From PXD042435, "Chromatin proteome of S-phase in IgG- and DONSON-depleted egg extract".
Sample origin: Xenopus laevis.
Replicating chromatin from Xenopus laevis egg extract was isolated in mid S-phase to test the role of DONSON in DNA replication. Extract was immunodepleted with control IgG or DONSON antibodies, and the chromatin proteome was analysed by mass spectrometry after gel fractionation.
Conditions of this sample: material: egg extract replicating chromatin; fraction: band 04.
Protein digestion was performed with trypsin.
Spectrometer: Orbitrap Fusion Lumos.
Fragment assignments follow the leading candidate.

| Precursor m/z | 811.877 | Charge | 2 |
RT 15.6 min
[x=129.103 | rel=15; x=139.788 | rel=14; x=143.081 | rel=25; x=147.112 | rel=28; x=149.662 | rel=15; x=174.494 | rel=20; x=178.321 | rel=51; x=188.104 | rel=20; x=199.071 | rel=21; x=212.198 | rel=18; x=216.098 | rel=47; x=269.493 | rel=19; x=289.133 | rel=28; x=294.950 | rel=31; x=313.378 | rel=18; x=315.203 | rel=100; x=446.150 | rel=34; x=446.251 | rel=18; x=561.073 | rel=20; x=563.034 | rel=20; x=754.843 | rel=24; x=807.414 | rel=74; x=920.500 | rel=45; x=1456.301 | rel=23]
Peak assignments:
147.112: y1
315.203: y3
807.414: y7
920.500: y8
216.098: b2
446.150: b4
129.103: y1-H2O
199.071: b2-NH3
188.104: a2
289.133: int. C[Carbamidomethyl]K
Assignment: NTDDEQLGFC[Carbamidomethyl]KPAK
How sure: confident
Mods: carbamidomethylation on C10 | Chemical formula: C68H107N19O25S | Calculated monoisotopic mass: 1621.7406 Da | Intensity explained: 57% | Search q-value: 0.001 | Precursor neutral mass: 1621.739 Da